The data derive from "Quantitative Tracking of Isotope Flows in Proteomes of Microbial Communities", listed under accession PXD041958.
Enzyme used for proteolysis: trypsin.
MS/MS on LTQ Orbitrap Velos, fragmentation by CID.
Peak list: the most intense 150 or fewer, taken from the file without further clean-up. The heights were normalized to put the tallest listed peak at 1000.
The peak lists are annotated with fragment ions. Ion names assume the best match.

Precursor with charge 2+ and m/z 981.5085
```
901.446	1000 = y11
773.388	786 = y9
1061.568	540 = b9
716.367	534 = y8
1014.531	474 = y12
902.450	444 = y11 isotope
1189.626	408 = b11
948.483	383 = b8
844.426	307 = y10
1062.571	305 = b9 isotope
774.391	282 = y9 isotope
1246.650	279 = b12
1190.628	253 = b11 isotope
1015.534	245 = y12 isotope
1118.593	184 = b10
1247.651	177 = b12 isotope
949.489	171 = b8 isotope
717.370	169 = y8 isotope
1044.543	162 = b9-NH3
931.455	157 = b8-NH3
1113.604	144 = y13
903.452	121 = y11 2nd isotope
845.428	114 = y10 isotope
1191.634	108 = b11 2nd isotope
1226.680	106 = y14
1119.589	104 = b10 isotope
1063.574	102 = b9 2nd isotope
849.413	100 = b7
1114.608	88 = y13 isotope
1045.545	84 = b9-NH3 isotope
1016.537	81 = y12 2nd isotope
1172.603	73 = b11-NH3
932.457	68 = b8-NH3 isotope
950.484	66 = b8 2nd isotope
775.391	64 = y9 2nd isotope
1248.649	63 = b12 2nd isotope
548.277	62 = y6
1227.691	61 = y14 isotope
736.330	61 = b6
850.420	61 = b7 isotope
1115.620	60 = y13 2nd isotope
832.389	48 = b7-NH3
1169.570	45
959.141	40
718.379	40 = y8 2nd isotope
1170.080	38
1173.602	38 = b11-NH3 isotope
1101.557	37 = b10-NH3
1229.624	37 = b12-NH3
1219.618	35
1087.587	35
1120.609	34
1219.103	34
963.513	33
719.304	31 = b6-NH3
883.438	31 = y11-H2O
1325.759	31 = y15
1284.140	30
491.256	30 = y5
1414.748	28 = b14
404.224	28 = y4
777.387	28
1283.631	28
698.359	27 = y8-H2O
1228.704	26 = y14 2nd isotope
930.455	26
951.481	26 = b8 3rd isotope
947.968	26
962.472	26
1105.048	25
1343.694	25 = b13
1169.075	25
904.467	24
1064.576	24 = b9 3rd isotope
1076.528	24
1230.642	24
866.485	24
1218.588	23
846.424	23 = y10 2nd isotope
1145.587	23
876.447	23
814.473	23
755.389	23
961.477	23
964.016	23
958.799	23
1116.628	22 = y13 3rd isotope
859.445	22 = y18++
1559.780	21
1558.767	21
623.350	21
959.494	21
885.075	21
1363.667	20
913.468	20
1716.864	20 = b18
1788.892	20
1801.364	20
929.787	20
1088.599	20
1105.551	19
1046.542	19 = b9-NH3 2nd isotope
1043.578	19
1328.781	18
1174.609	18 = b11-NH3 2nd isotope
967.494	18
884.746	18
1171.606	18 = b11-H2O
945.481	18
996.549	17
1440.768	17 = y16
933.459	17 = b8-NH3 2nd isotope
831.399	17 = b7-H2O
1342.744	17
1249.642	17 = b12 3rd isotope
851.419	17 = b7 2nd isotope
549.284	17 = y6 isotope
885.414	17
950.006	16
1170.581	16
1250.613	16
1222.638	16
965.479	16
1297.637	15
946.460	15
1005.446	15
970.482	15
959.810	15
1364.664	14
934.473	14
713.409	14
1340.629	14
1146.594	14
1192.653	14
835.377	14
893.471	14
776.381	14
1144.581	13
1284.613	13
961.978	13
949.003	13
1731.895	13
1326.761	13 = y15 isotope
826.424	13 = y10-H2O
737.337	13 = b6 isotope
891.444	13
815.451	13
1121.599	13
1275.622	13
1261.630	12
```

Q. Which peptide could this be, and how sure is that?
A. MLNYDVLVIGAGPAGSSAAR
Est. probability: 0.99
Also possible: none close

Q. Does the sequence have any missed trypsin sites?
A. None present.